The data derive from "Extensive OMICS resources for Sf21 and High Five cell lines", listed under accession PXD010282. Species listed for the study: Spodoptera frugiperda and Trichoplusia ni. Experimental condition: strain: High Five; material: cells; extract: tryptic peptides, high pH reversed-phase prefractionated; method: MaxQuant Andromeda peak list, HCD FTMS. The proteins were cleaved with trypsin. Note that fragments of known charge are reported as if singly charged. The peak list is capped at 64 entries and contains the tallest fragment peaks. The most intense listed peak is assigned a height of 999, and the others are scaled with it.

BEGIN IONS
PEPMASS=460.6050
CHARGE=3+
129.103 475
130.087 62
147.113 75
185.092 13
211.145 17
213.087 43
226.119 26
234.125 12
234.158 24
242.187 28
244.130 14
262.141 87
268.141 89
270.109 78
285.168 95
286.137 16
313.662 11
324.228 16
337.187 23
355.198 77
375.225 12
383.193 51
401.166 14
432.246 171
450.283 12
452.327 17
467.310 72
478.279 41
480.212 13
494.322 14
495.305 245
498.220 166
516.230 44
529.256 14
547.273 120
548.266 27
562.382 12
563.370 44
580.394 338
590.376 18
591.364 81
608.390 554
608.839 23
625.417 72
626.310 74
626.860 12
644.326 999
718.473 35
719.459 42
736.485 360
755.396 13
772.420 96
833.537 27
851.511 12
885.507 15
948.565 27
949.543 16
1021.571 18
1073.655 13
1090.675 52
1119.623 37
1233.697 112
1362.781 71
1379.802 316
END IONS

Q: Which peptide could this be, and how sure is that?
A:
1) QRPLLKPDGLDK [high, 99%]

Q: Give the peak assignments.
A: y1 +K = 147.113, y2 +D = 262.141, y3 +L = 375.225, y4 +G = 432.246, y5 +D = 547.273, y6 +P = 644.326, y7 +K = 772.420, y8 +L = 885.507, b2 +QR = 285.168, b4 +PL = 495.305, b5 +L = 608.390, b6 +K = 736.485, b7 +P = 833.537, b8 +D = 948.565, b11 +GLD = 1233.697, y1-H2O = 129.103, y1-NH3 = 130.087, y2-H2O = 244.130, y6-H2O = 626.310, y6-H2O^2 = 313.662, y7-NH3 = 755.396, b2-NH3 = 268.141, b4-NH3 = 478.279, b5-H2O = 590.376, b5-NH3 = 591.364, b6-H2O = 718.473, b6-NH3 = 719.459, b11-NH3^2 = 608.839, a4 = 467.310, a5 = 580.394, precursor = 1379.802, internal-PD-CO = 185.092, internal-PL = 211.145, internal-PD = 213.087, internal-LK = 242.187, internal-PDG = 270.109, internal-PLL = 324.228, internal-PDGL = 383.193, internal-DGLD = 401.166, internal-PLLK = 452.327, internal-PDGLD = 498.220

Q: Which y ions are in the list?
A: y1, y2, y3, y4, y5, y6, y7 and y8.

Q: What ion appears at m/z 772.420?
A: The ion observed at m/z 772.420 is y7. It represents the last 7 residues (KPDGLDK), charge 1+.

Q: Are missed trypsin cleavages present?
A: None were missed.

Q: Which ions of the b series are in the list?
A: b2, b4, b5, b6, b7, b8 and b11.